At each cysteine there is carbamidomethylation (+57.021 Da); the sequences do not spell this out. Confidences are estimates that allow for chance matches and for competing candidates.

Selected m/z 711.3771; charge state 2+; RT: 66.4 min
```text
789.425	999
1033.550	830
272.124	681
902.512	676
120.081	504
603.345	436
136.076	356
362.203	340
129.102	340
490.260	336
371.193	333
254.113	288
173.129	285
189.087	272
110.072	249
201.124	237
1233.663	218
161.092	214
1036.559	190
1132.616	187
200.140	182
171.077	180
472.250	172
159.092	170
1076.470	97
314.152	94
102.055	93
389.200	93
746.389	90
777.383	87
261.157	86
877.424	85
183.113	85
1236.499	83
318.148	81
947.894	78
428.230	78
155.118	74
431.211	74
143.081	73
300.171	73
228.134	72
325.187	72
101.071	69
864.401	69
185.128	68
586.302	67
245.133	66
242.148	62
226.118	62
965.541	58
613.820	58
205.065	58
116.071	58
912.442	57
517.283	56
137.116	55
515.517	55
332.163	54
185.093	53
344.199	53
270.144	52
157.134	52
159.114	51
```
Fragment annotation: 101.071 imm. Q, 129.102 y1-H2O, 159.092 imm. W, 161.092 a2, 171.077 b2-H2O, 173.129 int. TV-CO, 183.113 int. TV-H2O, 189.087 b2, 201.124 int. TV, 242.148 int. LQ, 245.133 int. ML, 261.157 y2, 272.124 b3-H2O, 300.171 int. LW, 314.152 int. TVM-H2O, 332.163 int. TVM, 344.199 int. VML, 362.203 y3, 371.193 b4-H2O, 389.200 b4, 428.230 int. WLQ, 431.211 int. MLW, 472.250 y4-H2O, 490.260 y4, 517.283 y8^2+, 603.345 y5, 789.425 y6, 902.512 y7, 1033.550 y8, 1132.616 y9, 1233.663 y10
Candidate: TSTVMLWLQTNK [99%]
Mods: none
Monoisotopic mass: 1420.7384 Da
Precursor mass error: +0.9 ppm
Matched intensity: 68%
Protein: F-actin-capping protein subunit beta (CAPZB, P47756)
Species: Homo sapiens
Observed mass: 1420.740 Da
Order not fixed by the main ion series: T1-S2, N11-K12

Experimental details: Sample from Homo sapiens. MS2 fragmentation method: HCD.